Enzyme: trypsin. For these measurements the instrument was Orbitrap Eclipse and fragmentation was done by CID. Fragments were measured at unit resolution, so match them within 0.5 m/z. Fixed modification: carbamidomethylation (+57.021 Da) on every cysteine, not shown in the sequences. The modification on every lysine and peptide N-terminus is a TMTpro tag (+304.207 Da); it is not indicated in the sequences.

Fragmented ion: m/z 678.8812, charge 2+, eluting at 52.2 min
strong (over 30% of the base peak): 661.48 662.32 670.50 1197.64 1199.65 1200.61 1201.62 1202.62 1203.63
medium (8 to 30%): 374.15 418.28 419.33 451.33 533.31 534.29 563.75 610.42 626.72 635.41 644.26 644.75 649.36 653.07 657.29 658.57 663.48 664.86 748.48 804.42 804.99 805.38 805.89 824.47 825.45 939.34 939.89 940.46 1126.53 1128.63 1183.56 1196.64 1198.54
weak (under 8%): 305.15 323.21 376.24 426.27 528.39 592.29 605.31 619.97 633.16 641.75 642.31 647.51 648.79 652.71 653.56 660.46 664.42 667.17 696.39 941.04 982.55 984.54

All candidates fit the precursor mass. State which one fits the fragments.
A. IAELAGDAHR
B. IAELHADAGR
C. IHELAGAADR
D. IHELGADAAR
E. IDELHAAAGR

E. b and y ion matches: 4 for A, 5 for B, 4 for C, 3 for D and 8 for E.

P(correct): 98%
Peak labels:
ion	m/z
y4	374.15
b1	418.28
b2	533.31
b3-H2O	644.26
y8	824.47
y9	939.34